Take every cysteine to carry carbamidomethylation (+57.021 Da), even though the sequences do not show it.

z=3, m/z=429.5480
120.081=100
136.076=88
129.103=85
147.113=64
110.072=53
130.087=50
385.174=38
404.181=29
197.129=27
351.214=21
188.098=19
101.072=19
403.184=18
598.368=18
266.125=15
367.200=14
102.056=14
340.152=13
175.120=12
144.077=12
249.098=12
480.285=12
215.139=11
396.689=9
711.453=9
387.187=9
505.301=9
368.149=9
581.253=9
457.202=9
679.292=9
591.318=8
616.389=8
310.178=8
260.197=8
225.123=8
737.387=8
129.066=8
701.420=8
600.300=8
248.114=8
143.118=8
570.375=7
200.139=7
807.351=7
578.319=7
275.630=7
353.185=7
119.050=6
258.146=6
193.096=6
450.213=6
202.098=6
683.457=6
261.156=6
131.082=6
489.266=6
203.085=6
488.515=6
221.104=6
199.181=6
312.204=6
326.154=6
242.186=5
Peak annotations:
120.081 → imm F
136.076 → imm Y
129.103 → y1-H2O+
147.113 → y1+
110.072 → imm H
130.087 → y1-NH3+
385.174 → b3-H2O+
404.181 → b6++
101.072 → imm Q
403.184 → b3+
266.125 → b2+
367.200 → y3+
102.056 → imm E
340.152 → b5++
249.098 → b2-NH3+
480.285 → y4+
679.292 → b5+
591.318 → y5-NH3+
310.178 → y2+
737.387 → y6+
248.114 → b2-H2O+
807.351 → b6+
275.630 → b4++
202.098 → b3++
Peptide matches:
  HQHFEQLGYK, 0.99
Modified residues: none; Molecular formula: C59H83N17O16; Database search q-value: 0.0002; Species: Plasmodium falciparum; Precursor neutral mass: 1285.622 Da; Residues whose order the peaks leave open: H1-Q2

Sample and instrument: The analysed material came from Plasmodium falciparum 3D7. The study characterizes histone post-translational modifications in Plasmodium falciparum gametocytes across development. Histones were extracted from early (day 4, stage II), middle (day 8, stage III-IV) and late (day 12, stage V) gametocytes and analysed by mass spectrometry. Experimental condition: strain: 3D7; material: gametocytes; extract: acid-extracted histones, in-gel digest. The sample was digested using trypsin. Note that the instrument was Q Exactive Plus.